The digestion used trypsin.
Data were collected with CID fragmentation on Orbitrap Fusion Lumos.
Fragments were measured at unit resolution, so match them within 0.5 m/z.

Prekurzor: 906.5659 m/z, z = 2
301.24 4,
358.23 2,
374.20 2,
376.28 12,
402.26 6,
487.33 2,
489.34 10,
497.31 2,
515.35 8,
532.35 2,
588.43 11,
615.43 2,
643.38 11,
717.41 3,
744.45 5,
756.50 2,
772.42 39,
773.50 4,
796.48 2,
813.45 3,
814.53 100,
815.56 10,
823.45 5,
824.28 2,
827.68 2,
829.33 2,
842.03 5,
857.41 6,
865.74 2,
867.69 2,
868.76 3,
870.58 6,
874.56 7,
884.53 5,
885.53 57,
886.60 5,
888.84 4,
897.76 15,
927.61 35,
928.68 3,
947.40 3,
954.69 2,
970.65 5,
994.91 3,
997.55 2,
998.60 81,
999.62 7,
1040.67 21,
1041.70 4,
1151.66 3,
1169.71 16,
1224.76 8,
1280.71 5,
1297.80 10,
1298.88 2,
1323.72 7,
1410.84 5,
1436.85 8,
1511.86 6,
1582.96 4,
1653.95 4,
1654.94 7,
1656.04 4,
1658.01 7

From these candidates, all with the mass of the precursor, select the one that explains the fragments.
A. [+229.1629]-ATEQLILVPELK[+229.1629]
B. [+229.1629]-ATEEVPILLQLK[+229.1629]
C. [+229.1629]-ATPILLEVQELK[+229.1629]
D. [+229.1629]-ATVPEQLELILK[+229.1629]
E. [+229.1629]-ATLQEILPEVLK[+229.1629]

E; [+229.1629]-ATLQEILPEVLK[+229.1629]. Matched b and y ions per candidate: 15 for A, 9 for B, 10 for C, 9 for D and 22 for E.

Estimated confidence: confident, 99%
Identified fragments:
376.28	y1
489.34	y2
588.43	y3
717.41	y4
814.53	y5
927.61	y6
1040.67	y7
1169.71	y8
1297.80	y9
1410.84	y10
1511.86	y11
301.24	b1
402.26	b2
515.35	b3
643.38	b4
772.42	b5
885.53	b6
998.60	b7
1224.76	b9
1323.72	b10
1436.85	b11
358.23	y1-H2O
796.48	y5-H2O
1151.66	y8-H2O
1280.71	y9-NH3
497.31	b3-H2O
374.20	a2
487.33	a3
615.43	a4
744.45	a5
970.65	a7
897.76	prec-H2O²⁺
773.50	b5 M+1
815.56	y5 M+1
886.60	b6 M+1
928.68	y6 M+1
999.62	b7 M+1
1041.70	y7 M+1
1298.88	y9 M+1